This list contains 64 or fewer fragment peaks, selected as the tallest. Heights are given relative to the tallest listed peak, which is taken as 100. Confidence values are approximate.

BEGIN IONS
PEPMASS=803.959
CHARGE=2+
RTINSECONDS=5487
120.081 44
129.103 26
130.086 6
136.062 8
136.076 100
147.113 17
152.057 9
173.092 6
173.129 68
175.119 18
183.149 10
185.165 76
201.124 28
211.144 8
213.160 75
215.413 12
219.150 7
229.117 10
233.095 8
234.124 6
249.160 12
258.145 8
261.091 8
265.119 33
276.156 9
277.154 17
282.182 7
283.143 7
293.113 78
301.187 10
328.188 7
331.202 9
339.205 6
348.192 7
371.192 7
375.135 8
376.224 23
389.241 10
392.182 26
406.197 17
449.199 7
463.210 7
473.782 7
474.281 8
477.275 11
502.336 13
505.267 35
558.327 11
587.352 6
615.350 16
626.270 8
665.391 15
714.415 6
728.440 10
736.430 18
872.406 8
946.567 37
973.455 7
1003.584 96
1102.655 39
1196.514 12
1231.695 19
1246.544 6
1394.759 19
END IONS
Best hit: VLYEVGPIAYLIEK (prob. 0.99)
PTMs: none
Monoisotopic mass: 1605.9018 Da
Species: Ectocarpus siliculosus
Observed mass: 1605.903 Da
Labelled peaks: y1-H2O = 129.103 | y1-NH3 = 130.086 | Imm-Y = 136.076 | y1 = 147.113 | internal-PI-CO = 183.149 | a2 = 185.165 | internal-EV-CO = 201.124 | internal-PI = 211.144 | b2 = 213.160 | internal-EV = 229.117 | internal-LY-CO = 249.160 | y2-H2O = 258.145 | internal-YE-CO = 265.119 | y2 = 276.156 | internal-LY = 277.154 | internal-PIA = 282.182 | internal-YE = 293.113 | internal-GPIA = 339.205 | internal-IAY = 348.192 | b3 = 376.224 | y3 = 389.241 | internal-YEV = 392.182 | internal-LYE = 406.197 | y8(2+) = 473.782 | y8(2+) 13C = 474.281 | a4 = 477.275 | b4 = 505.267 | internal-PIAYL = 558.327 | y5 = 665.391 | y6 = 736.430 | y8 = 946.567 | y9 = 1003.584 | y10 = 1102.655 | y11 = 1231.695 | y12 = 1394.759

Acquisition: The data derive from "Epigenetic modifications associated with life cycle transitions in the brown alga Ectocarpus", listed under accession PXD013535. organism=Ectocarpus siliculosus. Experimental condition: strain: Ec32; material: histones from isolated nuclei; extract: acid-extracted histones, SDS-PAGE gel band, protease digest. The enzyme used for digestion was trypsin. Acquisition: HCD on Q Exactive HF-X.